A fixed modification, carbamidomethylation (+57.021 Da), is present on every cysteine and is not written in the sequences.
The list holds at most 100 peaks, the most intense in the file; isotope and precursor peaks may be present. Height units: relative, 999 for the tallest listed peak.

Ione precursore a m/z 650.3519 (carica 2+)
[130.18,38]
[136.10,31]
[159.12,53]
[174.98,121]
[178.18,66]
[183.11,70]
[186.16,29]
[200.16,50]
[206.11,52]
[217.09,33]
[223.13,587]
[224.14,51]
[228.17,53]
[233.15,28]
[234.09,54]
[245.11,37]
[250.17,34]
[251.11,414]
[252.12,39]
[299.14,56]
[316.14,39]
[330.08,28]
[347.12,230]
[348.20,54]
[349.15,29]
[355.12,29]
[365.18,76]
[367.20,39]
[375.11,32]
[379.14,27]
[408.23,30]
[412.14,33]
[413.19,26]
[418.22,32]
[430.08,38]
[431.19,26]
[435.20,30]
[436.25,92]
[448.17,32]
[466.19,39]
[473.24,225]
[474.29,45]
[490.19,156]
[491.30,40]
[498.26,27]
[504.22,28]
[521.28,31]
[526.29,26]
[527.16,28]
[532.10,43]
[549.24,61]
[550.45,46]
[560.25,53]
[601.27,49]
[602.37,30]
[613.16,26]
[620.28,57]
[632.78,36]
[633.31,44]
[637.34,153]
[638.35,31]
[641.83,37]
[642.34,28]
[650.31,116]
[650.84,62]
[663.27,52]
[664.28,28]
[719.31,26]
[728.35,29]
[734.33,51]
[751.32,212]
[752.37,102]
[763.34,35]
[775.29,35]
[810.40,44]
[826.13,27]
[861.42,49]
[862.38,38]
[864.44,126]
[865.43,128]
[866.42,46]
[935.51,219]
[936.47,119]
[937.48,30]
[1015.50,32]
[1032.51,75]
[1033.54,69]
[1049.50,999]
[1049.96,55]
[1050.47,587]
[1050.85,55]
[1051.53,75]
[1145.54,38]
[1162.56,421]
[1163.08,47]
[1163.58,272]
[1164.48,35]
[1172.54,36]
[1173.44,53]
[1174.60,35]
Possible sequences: {"HLNALNFPFAR": 0.99}
Molecular formula: C61H90N18O14; Mass error: +0.7 ppm; Backbone bonds with an ion: 8 of 10; Taxon: Trichodesmium erythraeum
Peak labels:
* 174.98 = y1
* 223.13 = a2
* 233.15 = b2-H2O
* 251.11 = b2
* 347.12 = b3-H2O
* 365.18 = b3
* 408.23 = a4
* 418.22 = b4-H2O
* 436.25 = b4
* 473.24 = y4-NH3
* 474.29 = y4-NH3 isotope
* 490.19 = y4
* 491.30 = y4 isotope
* 521.28 = a5
* 549.24 = b5
* 620.28 = y5-NH3
* 637.34 = y5
* 638.35 = y5 isotope
* 663.27 = b6
* 664.28 = b6 isotope
* 734.33 = y6-NH3
* 751.32 = y6
* 752.37 = y6 isotope
* 810.40 = b7
* 864.44 = y7
* 935.51 = y8
* 936.47 = y8 isotope
* 1032.51 = y9-NH3
* 1049.50 = y9
* 1145.54 = y10-NH3
* 1162.56 = y10

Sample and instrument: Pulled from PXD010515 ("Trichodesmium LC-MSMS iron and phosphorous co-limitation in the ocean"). The sample was obtained from Trichodesmium erythraeum IMS101. Conditions of this sample: strain: IMS101. enzyme=trypsin. Data acquired on Orbitrap Fusion. The fragment scans are low resolution (about ±0.5 m/z).